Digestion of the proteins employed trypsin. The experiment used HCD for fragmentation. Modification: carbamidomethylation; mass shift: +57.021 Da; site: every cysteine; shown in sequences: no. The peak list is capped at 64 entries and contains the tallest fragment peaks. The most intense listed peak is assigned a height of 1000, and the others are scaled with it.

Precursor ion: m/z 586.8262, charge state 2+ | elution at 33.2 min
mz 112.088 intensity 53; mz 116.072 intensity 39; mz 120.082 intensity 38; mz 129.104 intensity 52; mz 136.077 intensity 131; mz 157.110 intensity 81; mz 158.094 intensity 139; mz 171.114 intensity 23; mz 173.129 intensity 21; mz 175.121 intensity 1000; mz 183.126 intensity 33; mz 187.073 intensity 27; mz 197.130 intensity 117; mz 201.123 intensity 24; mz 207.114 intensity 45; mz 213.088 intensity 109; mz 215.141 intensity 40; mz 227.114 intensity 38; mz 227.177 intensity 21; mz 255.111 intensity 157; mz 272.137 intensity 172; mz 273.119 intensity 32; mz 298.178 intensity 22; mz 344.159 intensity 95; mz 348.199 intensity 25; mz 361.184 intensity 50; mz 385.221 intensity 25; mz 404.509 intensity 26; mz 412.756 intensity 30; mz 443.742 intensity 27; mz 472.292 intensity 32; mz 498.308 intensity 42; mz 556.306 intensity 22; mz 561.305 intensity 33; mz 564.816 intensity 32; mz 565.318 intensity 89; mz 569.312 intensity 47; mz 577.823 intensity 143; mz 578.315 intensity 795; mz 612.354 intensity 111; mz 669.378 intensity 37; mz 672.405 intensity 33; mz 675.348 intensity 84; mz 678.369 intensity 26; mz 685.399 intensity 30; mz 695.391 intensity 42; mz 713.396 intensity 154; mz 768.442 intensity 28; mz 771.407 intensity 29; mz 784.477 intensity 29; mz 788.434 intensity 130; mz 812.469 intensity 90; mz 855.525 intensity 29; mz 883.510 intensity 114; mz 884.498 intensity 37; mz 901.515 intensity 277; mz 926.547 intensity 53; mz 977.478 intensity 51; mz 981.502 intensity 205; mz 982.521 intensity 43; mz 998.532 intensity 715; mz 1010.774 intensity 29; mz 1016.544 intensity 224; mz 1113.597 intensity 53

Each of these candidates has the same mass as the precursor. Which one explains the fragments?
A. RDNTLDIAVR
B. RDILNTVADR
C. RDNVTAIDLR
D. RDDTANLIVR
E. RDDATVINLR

B = RDILNTVADR. Matches (b and y ions) = 5 for A, 15 for B, 5 for C, 5 for D and 6 for E.

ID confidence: 0.99
Fragment ions: y(1) at 175.121 | y(3) at 361.184 | y(5) at 561.305 | y(6) at 675.348 | y(7) at 788.434 | y(8) at 901.515 | y(9) at 1016.544 | b(2) at 272.137 | b(3) at 385.221 | b(4) at 498.308 | b(5) at 612.354 | b(6) at 713.396 | b(7) at 812.469 | b(8) at 883.510 | b(9) at 998.532 | y(1)-H2O at 157.110 | y(1)-NH3 at 158.094 | y(2)-NH3 at 273.119 | y(3)-NH3 at 344.159 | y(7)-NH3 at 771.407 | y(8)-NH3 at 884.498 | b(2)-NH3 at 255.111 | b(6)-H2O at 695.391 | b(6)-H2O++ at 348.199 | b(9)-NH3 at 981.502 | a(7) at 784.477 | prec-H2O++ at 577.823 | prec-NH3++ at 578.315 | internal VA at 171.114 | internal TV-CO at 173.129 | internal AD at 187.073 | internal TV at 201.123 | internal IL at 227.177 | imm(R-NH3) at 112.088